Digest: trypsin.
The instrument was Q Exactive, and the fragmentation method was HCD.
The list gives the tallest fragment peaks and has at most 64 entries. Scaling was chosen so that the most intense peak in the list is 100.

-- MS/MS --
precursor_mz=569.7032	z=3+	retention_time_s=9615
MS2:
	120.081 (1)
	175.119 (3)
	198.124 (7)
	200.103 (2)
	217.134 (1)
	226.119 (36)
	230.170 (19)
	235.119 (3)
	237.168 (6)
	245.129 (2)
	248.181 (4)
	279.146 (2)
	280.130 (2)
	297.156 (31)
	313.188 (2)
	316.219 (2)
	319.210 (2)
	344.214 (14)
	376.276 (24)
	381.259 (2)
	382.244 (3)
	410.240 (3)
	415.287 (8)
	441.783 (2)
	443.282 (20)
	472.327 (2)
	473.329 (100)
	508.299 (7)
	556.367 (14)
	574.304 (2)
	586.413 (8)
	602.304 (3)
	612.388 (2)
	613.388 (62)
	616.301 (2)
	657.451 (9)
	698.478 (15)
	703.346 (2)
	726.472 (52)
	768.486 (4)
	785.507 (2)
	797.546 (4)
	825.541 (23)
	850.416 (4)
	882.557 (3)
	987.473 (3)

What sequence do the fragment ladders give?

For the precursor at m/z 569.7032 in charge state 3+, the neutral mass is 1706.088 Da.

y ladder from the C-terminus, baseline water + proton = 19.018:
y1 376.276: +357.258 = K(+229.16)
y2 473.329: +97.053 = P
y3 586.413: +113.084 = L/I
y4 657.451: +71.038 = A
y5 785.507: +128.056 = Q
y6 882.557: +97.050 = P
MH+ - last y ion: 824.54 = a gap, not read here

b-ion ladder, read starting at the N-terminus, from a single proton (1.007):
b1 344.214: +343.207 = N with the terminal +229.16
b2 443.282: +99.068 = V
b3 556.367: +113.085 = L/I
b4 613.388: +57.021 = G
b5 726.472: +113.084 = L/I
b6 825.541: +99.069 = V

The peptide comes out as (+229.16)-NVLGLVPQALPK(+229.16), calculated mass 1706.086 Da. The steps do not tell L from I, so the letters chosen there are not shown by the ladders.

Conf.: very high
Peak identities: y2 at 473.329 | b4 at 613.388 | b5 at 726.472 | PQ internal at 226.119 | PQA internal at 297.156 | y1 at 376.276 | b6 at 825.541 | b2 at 443.282 | tag ion at 230.170 | a5 at 698.478 | b3 at 556.367 | b1 at 344.214 | y4 at 657.451 | a2 at 415.287 | y3 at 586.413 | PQ-CO internal at 198.124 | y2 2+ at 237.168 | a6 at 797.546 | y5-NH3 at 768.486 | y6 at 882.557 | PQAL internal at 410.240 | y5 at 785.507 | QAL internal at 313.188 | QA internal at 200.103 | a1 at 316.219 | y6 2+ at 441.783